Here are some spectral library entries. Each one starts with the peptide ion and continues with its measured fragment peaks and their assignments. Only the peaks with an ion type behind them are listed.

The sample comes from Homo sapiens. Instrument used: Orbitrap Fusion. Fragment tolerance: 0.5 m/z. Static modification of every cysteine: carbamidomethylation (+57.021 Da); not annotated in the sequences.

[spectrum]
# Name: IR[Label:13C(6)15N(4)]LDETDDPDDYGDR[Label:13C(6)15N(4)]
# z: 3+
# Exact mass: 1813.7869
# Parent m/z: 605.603
No.,m/e,relative abundance,annotation
1,167.04,12,y1-H2O
2,185.09,65,y1
3,263.15,21,b2-NH3
4,280.19,19,b2
5,339.08,11,y3-H2O
6,357.14,39,y3
7,424.11,40,y7++
8,508.33,58,b4
9,509.33,15,b4 M+1
10,520.22,100,y4
11,521.20,23,y4 M+1
12,635.25,77,y5
13,636.22,21,y5 M+1
14,637.32,59,b5
15,638.37,18,b5 M+1
16,738.37,14,b6
17,750.24,88,y6
18,751.24,32,y6 M+1
19,829.34,14,y7-H2O
20,847.29,81,y7
21,848.34,32,y7 M+1
22,853.41,56,b7
23,854.38,26,b7 M+1
24,950.40,13,b8-H2O
25,968.39,97,b8
26,969.40,55,b8 M+1
Probability correct: 99%

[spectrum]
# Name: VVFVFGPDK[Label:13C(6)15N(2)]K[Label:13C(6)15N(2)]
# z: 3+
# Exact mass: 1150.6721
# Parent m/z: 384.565
No.,m/e,relative abundance,annotation
1,120.14,100,imm(F)
2,137.10,29,y1-H2O
3,155.04,10,y1
4,171.09,31,a2
5,199.12,9,b2
6,252.10,6,y4++
7,273.13,6,y2-H2O
8,291.23,18,y2
9,346.20,4,b3
10,388.19,4,y3-H2O
11,406.20,11,y3
12,485.29,2,y4-H2O
13,503.29,9,y4
14,542.29,3,y5-H2O
15,560.29,18,y5
16,561.23,3,y5 M+1
17,689.38,3,y6-H2O
18,707.39,20,y6
19,708.36,5,y6 M+1
20,806.39,6,y7
Probability correct: 99%

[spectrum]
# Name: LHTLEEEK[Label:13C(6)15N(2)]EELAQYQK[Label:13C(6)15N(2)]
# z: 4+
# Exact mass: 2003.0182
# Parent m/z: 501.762
No.,m/e,relative abundance,annotation
1,223.15,22,a2
2,251.14,100,b2
3,265.10,28,y2-H2O
4,266.10,43,y2-NH3
5,324.10,21,a3
6,334.15,19,b3-H2O
7,352.20,35,b3
8,446.25,47,y3
9,557.24,50,y4-NH3
10,574.26,24,y4
11,594.39,20,b5
12,623.85,25,b10++
13,645.31,32,y5
14,852.28,28,b7 or b14-H2O++
Probability correct: 99%